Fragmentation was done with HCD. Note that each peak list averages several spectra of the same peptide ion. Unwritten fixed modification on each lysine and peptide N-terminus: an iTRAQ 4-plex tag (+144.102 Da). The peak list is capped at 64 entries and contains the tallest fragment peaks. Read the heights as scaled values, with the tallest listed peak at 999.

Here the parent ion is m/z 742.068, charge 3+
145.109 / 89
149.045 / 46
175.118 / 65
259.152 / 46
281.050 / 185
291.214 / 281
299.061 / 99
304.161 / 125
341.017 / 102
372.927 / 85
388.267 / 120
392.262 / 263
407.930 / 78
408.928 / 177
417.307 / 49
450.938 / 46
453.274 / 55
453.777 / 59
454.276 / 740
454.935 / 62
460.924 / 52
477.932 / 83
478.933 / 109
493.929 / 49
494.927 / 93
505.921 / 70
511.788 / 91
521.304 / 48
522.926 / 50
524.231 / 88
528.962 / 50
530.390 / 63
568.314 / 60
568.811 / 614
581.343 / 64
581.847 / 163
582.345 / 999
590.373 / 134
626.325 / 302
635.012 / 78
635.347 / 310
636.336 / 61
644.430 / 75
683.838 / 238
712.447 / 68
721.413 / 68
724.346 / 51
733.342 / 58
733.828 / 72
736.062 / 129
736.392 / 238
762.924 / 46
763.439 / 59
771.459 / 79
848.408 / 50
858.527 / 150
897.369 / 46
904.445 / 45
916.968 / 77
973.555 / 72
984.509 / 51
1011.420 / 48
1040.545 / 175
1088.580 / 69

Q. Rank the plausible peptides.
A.
#1 KINVDDDNDKNETK (almost certain, 99%)

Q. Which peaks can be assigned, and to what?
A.
291.21 y1
392.26 y2
521.30 y3
635.35 y4
454.28 y5^2
511.79 y6^2
568.81 y7^2
626.33 y8^2
683.84 y9^2
904.45 y13^2
417.31 b1
530.39 b2
644.43 b3
858.53 b5
973.56 b6
1088.58 b7
916.97 b12^2
736.06 p-18^3
736.39 p-17^3
145.11 tag ion

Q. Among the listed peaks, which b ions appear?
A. b1, b2, b3, b5, b6, b7 and b12.

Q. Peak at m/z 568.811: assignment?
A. The peak at m/z 568.811 comes from y7^2, that is, the last 7 residues (NDKNETK), charge 2+.

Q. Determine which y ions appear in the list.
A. y1, y2, y3, y4, y5, y6, y7, y8, y9 and y13.